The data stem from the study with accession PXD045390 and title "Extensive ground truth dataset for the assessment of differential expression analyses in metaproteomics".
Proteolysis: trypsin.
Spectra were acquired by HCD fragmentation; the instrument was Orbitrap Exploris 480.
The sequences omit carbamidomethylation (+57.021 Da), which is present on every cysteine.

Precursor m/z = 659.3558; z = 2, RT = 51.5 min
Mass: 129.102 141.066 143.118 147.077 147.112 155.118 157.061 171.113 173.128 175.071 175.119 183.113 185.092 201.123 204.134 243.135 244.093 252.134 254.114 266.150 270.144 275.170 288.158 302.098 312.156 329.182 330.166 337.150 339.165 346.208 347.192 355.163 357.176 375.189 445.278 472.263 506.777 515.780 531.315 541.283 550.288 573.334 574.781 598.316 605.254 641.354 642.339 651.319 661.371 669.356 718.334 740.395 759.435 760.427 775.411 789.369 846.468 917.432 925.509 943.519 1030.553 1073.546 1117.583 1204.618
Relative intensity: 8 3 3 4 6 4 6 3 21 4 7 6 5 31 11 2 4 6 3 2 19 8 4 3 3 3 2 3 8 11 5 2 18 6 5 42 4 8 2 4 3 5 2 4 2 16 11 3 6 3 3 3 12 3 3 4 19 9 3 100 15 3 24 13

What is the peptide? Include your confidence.
LSSSPSVSQVAAGK (very high, 99%)

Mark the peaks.
* 147.112 = y1 +K
* 204.134 = y2 +G
* 275.170 = y3 +A
* 346.208 = y4 +A
* 445.278 = y5 +V
* 573.334 = y6 +Q
* 759.435 = y8 +VS
* 846.468 = y9 +S
* 943.519 = y10 +P
* 472.263 = y10²⁺
* 1030.553 = y11 +S
* 515.780 = y11²⁺
* 1117.583 = y12 +S
* 1204.618 = y13 +S
* 201.123 = b2 +LS
* 288.158 = b3 +S
* 375.189 = b4 +S
* 129.102 = y1-H2O
* 329.182 = y4-NH3
* 925.509 = y10-H2O
* 506.777 = y11-H2O²⁺
* 550.288 = y12-H2O²⁺
* 183.113 = b2-H2O
* 270.144 = b3-H2O
* 357.176 = b4-H2O
* 173.128 = a2
* 347.192 = a4
* 143.118 = VA-CO internal
* 147.077 = SS-CO internal
* 157.061 = SS-H2O internal
* 171.113 = VA internal
* 175.071 = SS internal
* 185.092 = SP internal
* 598.316 = PSVSQV internal
Likely also present: EDGVGAAIDDNNK/2 at m/z 659.30, with b3 302.098, y5 605.254, y6 718.334, y7 789.369, y9 917.432